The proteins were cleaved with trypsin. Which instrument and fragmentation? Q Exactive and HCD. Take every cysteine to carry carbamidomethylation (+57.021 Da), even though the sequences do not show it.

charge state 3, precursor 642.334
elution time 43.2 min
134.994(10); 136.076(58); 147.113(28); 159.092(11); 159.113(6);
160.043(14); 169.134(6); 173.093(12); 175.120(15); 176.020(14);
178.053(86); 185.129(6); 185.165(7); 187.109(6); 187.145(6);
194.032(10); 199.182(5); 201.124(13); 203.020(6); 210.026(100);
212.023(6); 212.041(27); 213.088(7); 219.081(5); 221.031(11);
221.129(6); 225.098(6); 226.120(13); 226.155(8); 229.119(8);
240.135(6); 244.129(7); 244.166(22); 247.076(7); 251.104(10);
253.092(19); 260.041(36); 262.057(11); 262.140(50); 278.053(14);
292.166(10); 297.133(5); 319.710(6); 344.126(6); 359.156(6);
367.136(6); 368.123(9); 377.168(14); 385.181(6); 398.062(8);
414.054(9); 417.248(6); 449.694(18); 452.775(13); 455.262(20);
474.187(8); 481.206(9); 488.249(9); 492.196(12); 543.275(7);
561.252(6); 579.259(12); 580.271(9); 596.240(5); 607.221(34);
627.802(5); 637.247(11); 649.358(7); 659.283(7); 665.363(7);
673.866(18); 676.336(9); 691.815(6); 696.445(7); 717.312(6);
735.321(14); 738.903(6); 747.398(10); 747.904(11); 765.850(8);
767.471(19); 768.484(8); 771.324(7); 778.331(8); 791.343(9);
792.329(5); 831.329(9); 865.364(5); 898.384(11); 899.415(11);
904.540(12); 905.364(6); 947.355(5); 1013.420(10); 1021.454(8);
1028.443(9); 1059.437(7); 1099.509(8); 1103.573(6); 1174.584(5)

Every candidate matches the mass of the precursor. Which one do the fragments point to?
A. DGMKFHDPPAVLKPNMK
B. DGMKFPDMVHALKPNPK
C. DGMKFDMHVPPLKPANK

DGMKFPDMVHALKPNPK, labeled B.

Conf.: very strong, 99%
Assignments:
- 147.113: y1
- 244.166: y2
- 455.262: y4
- 767.471: y7
- 673.866: y12++
- 452.775: y8++
- 904.540: y8
- 579.259: b5
- 747.904: y13++ M+1
- 747.398: y13++
- 791.343: b7
- 1021.454: b9
- 226.155: y2-H2O
- 659.283: b6-NH3
- 696.445: y6
- 665.363: y12-NH3++
- 561.252: b5-H2O
- 905.364: b8-NH3